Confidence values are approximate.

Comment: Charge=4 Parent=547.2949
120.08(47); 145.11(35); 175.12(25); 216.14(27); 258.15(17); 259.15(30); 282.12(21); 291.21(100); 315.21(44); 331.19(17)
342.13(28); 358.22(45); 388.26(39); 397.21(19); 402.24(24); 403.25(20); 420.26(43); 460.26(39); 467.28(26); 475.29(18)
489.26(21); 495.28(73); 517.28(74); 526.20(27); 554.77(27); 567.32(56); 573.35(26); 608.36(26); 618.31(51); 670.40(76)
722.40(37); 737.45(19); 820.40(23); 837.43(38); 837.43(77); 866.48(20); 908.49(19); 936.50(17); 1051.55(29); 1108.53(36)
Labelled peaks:
y1: 291.21
y2: 420.26
y3: 567.32
y6: 866.48
b1: 259.15
b2: 358.22
b3: 495.28
b4: 608.36
b5: 722.40
b6: 837.43
b7: 936.50
b8: 1051.55
b9: 1108.53
b9++: 554.77
y2-H2O: 402.24
b6-NH3: 820.40
a3: 467.28
imm. F: 120.08
Candidate: (+144.10)-NVHLNDVDGVIEGLFEK(+144.10) 99%
Modified residues: an iTRAQ 4-plex tag on the N-terminus and an iTRAQ 4-plex tag on K17
Chemical formula: C92[13C]6H156N24[15N]2O30
Calculated monoisotopic mass: 2185.1623 Da
Matched intensity: 51%
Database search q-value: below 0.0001
Protein's organism: Acidithiobacillus ferrooxidans
Observed mass: 2185.150 Da
Stretches of unproven order: V10-I11, E12-L14

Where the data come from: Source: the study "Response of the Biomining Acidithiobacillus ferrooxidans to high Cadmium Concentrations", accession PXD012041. The sample is from Acidithiobacillus ferrooxidans ATCC 53993. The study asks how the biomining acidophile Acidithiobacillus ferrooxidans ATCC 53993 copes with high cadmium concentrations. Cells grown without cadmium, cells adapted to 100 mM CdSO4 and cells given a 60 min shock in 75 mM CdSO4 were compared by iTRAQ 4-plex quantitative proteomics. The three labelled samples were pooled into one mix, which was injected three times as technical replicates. The digestion used trypsin. The instrument in this experiment was TripleTOF 5600.